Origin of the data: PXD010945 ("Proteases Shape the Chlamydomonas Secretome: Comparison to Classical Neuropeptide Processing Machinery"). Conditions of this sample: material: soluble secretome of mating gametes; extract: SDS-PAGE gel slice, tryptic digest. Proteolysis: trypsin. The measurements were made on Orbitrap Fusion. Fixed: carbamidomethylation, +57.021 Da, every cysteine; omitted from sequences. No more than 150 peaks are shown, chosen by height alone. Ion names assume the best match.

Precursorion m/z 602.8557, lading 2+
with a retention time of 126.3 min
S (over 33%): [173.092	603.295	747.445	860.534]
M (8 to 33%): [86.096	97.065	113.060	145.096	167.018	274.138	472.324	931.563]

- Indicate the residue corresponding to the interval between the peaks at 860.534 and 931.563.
  The residue matching the gap of 71.029 is alanine (A), residue mass 71.037.

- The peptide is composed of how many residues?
  Residue count: 11.

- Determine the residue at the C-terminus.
  Arginine, symbol R.

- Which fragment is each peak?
  * 472.324 = y4
* 747.445 = y6 +FQ
* 860.534 = y7 +I
* 931.563 = y8 +A
* 173.092 = b2 +TA
* 274.138 = b3 +T
* 145.096 = a2
* 86.096 = imm(L/I)

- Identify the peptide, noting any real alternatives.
  TATAIFQALLR
Certainty: very high

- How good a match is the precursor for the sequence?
  Using the theoretical m/z of 602.8561, one obtains an error of -0.6 ppm.

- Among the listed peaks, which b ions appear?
  b2 and b3.

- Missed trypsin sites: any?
  No missed cleavages.